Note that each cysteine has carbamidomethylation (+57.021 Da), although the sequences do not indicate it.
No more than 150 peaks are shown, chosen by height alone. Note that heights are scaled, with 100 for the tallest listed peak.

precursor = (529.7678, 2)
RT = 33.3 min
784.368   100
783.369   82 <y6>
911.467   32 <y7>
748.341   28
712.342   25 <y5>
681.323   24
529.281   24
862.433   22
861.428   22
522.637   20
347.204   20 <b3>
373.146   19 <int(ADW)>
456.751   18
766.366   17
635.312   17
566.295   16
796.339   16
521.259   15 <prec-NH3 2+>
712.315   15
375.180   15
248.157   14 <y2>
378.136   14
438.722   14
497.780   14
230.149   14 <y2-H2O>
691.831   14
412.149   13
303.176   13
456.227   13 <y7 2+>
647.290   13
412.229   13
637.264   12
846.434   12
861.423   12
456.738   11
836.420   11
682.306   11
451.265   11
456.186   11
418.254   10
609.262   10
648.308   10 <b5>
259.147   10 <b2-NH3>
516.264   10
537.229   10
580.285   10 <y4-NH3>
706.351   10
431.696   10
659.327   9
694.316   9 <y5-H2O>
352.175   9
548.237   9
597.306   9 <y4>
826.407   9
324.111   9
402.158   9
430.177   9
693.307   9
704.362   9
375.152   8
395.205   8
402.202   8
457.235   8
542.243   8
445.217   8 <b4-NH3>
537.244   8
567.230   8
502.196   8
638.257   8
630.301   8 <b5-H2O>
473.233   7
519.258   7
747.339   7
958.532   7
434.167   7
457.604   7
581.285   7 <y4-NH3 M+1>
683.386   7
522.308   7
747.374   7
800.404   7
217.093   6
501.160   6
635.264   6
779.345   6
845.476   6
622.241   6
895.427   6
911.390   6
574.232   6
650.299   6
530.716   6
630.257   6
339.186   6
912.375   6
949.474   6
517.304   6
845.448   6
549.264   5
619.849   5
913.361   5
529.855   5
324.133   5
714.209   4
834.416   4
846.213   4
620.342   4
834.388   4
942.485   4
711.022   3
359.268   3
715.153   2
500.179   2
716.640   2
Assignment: FKADWYTK (very strong, 99%)
Chemical formula: C52H71N11O13; Calculated monoisotopic mass: 1057.5233 Da; Measured neutral mass: 1057.521 Da; Order not fixed by the main ion series: T7-K8

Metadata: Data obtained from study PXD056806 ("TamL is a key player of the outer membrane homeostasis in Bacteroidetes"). The origin of the sample is Flavobacterium johnsoniae. The sample: medium: CYE medium. Protease used: trypsin. The experiment used timsTOF Pro as its mass spectrometer.